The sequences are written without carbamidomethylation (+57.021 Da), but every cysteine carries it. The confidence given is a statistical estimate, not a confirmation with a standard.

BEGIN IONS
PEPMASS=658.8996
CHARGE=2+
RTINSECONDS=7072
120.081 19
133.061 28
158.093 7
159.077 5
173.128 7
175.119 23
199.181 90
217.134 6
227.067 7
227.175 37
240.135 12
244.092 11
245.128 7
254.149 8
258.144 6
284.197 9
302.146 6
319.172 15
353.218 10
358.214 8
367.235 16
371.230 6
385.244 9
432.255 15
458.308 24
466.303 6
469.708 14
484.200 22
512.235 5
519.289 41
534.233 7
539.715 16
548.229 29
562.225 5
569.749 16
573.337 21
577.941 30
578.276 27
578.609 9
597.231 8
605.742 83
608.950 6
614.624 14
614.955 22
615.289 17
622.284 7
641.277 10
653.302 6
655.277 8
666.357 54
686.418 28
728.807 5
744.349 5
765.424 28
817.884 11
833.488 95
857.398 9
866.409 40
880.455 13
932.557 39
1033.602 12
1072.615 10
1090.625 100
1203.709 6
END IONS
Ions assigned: imm. F = 120.081; y1-NH3 = 158.093; int. GT = 159.077; y1 = 175.119; a2 = 199.181; b2 = 227.175; int. GTV-H2O = 240.135; int. GTV = 258.144; b3 = 284.197; b4-H2O = 367.235; int. LGTV = 371.230; b4 = 385.244; y4 = 458.308; b5-H2O = 466.303; y5 = 573.337; y6 = 686.418; y7 = 833.488; y8 = 932.557; y9 = 1033.602; y10-H2O = 1072.615; y10 = 1090.625; y11 = 1203.709
Candidate peptides:
1. LLGTVFLDALVR, very strong, 99%
Mods: none; Intensity explained: 45%; Bond coverage: 9 of 11; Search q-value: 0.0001; Measured neutral mass: 1315.785 Da; Stretches of unproven order: A9-V11

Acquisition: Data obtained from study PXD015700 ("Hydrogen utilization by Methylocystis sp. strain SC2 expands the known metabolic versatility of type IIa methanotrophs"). Organism of origin: Methylocystis hydrogenophila. Conditions of this sample: strain: SC2; material: cells. The peptides come from proteins digested with trypsin. Tandem mass spectra were obtained on Q Exactive.